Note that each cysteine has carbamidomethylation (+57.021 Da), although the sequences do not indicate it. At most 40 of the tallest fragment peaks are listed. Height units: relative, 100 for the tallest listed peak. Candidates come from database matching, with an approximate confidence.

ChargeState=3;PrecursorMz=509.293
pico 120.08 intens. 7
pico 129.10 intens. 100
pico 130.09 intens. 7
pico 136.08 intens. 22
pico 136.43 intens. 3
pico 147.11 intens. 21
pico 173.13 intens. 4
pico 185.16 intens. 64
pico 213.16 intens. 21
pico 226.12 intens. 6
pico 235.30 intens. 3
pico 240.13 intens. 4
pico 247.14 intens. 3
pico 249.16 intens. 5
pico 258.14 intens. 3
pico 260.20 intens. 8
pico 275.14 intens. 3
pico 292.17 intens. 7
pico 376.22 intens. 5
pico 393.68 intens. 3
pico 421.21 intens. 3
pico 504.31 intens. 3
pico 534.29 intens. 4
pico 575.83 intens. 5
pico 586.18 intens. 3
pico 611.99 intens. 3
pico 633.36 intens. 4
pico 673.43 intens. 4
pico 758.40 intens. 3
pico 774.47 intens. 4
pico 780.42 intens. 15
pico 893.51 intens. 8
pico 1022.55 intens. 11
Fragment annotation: {"y1": 147.11, "y6": 780.42, "b2": 213.16, "b3": 376.22, "b4": 504.31, "b5": 633.36, "b7": 893.51, "b8": 1022.55, "b9 2+": 575.83, "y1-H2O": 129.10, "y1-NH3": 130.09, "y2-NH3": 258.14, "a2": 185.16, "internal YK": 292.17, "internal YKE": 421.21, "F immonium": 120.08, "Y immonium": 136.08}
Possible sequences:
* VLYKEIFEKTQK [99%]
Mods: none
Monoisotopic mass: 1524.8552 Da
Bond coverage: 9 of 11
Protein's organism: Nitrososphaera viennensis
Observed mass: 1524.857 Da
Order not fixed by the main ion series: V1-L2, T10-Q11

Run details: The sample was taken from Nitrososphaera viennensis EN76. Sample details: strain: EN76; material: cells; treatment: copper limitation (TETA chelator); time: 13 days; extract: TRIzol protein extract. The protein sample was treated with trypsin for digestion. Which instrument? Q Exactive Plus. Note that fragments of known charge are reported as if singly charged.